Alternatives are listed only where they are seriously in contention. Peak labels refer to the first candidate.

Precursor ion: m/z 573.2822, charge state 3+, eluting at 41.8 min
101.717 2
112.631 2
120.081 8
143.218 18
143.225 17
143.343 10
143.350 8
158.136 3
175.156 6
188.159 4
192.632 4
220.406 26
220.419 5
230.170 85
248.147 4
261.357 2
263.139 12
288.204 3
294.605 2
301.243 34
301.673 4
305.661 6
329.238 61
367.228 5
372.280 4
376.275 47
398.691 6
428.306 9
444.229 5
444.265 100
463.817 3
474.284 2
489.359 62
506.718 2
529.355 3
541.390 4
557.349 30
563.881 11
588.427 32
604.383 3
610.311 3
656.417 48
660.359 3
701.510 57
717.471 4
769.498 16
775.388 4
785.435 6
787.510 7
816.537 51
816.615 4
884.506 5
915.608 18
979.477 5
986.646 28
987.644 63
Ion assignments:
288.204  y2 +IR
474.284  y3 +W
660.359  y4 +W
775.388  y5 +D
979.477  y7 +GF
367.228  b1 +[TMT6plex]-H
248.147  b2^2 +Q
610.311  b3 +D
305.661  b3^2
398.691  b5^2 +EG
120.081  immonium F
230.170  tag ion
Top hit: [TMT6plex]-HQDEGFDWWIR
Confidence: highly likely
Modified residues: a TMT 6/10/11-plex tag on the N-terminus | Elemental formula: C77[13C]4H109N20[15N]O21 | Monoisotopic mass: 1716.8211 Da | Source protein: 4-alpha-glucanotransferase (malQ, A0A6P1ZBY7) | Residues: 271-281 | Observed mass: 1716.825 Da | Order not fixed by the main ion series: I10-R11

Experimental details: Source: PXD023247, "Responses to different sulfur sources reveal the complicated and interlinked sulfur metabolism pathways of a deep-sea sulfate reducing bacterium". The sample comes from Oceanidesulfovibrio marinus. Recorded for this sample: run type: fraction series; strain: CS1; material: cells. The peptides come from proteins digested with trypsin. The mass spectrometer used was Q Exactive Plus, with HCD as the fragmentation method.